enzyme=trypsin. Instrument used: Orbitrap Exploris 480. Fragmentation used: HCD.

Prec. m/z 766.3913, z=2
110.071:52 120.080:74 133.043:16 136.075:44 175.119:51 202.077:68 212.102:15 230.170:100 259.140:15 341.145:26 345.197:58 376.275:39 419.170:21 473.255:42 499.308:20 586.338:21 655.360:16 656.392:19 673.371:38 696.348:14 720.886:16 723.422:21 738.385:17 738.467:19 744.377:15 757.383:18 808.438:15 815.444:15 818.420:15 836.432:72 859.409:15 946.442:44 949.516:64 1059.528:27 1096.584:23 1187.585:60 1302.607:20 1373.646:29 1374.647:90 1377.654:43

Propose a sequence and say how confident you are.
[+229.1629]-DQLSYLFC[+57.0215]TR
Assignment confidence: 0.99
Other possibilities: -

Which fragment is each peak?
y1 = 175.12 | y5 = 696.35 | y6 = 859.41 | y7 = 946.44 | y8 = 1059.53 | y9 = 1187.59 | b1 = 345.20 | b2 = 473.26 | b3 = 586.34 | b4 = 673.37 | b5 = 836.43 | b6 = 949.52 | b7 = 1096.58 | y2-17 = 259.14 | y3-17 = 419.17 | b4-18 = 655.36 | b5-18 = 818.42 | a5 = 808.44 | precursor-18^2+ = 757.38 | imm(F) = 120.08 | imm(C(cam)) = 133.04 | imm(Y) = 136.08 | tag ion = 230.17

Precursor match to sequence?
Theory gives m/z 766.3925; the error is then -1.5 ppm.

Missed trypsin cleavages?
No site was missed.

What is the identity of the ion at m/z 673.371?
m/z 673.371, ion b4, the first 4 residues (DQLS), charge 1+.